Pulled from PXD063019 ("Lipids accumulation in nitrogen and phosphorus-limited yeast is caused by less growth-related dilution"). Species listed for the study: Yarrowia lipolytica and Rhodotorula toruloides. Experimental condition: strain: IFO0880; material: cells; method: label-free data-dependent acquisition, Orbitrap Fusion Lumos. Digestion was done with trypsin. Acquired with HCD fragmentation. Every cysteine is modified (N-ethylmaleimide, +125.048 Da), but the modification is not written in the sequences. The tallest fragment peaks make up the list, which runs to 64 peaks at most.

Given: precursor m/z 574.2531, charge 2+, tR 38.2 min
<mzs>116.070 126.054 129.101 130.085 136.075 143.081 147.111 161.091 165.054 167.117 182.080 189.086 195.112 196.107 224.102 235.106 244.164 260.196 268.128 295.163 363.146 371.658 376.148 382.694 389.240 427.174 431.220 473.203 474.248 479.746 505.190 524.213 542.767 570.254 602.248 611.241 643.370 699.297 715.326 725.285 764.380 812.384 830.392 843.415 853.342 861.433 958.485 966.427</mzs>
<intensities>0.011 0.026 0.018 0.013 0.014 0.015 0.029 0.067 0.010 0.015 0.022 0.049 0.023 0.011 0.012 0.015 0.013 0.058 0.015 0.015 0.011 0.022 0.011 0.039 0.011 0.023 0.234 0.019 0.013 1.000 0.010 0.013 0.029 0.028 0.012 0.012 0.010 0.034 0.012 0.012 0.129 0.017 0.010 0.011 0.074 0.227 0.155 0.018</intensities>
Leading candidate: DHGDVSNQLY [80%]
Neutral mass: 1146.492 Da
Matched peaks:
136.075: Y immonium
182.080: y1
295.163: y2
363.146: b7++
427.174: b8++
524.213: b5
611.241: b6
725.285: b7
853.342: b8
966.427: b9